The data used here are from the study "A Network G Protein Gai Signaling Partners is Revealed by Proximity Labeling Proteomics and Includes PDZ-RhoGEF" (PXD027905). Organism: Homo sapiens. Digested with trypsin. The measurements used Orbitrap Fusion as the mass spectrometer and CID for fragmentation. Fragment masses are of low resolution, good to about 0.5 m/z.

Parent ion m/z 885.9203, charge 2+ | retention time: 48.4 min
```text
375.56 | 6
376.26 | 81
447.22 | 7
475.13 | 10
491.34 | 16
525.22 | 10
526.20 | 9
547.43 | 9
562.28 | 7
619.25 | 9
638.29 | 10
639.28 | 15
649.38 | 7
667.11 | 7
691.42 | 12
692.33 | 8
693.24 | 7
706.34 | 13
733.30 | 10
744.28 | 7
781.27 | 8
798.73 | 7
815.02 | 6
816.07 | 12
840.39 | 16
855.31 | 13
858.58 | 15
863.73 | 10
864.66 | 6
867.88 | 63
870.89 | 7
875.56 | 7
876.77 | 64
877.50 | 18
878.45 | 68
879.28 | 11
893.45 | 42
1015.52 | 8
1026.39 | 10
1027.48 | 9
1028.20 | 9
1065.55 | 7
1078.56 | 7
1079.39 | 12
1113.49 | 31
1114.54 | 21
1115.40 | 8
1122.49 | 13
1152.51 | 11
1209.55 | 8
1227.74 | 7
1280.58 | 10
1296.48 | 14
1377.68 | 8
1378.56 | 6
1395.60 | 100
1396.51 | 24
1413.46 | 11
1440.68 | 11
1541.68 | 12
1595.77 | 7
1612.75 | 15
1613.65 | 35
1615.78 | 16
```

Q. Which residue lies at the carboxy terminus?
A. Lysine (K)

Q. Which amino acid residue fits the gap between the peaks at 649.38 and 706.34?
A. They sit 56.96 apart, and that matches glycine (G) (residue mass 57.02).

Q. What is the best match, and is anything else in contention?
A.
1. [TMT6plex]-TGSSSGGDC[Carbamidomethyl]NQDK[TMT6plex], near certain, 99%

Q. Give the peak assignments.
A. 1395.60 b12 | 376.26 y1 | 878.45 b8 | 876.77 precursor-18^2+ | 893.45 y5 | 1396.51 b12 isotope | 491.34 y2 | 1296.48 y10 | 1122.49 y8 | 706.34 b6 | 879.28 b8 isotope | 1152.51 b10 | 1440.68 y12 | 475.13 b3 | 733.30 y4 | 1280.58 b11 | 619.25 y3 | 1209.55 y9 | 649.38 b5 | 447.22 a3 | 562.28 b4 | 875.56 y5-18 | 1065.55 y7

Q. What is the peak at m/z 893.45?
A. The signal at m/z 893.45 corresponds to y5, namely the last 5 residues (CNQDK), charge 1+.

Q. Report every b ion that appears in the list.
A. b3, b4, b5, b6, b8, b10, b11 and b12.

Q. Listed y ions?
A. y1, y2, y3, y4, y5, y7, y8, y9, y10 and y12.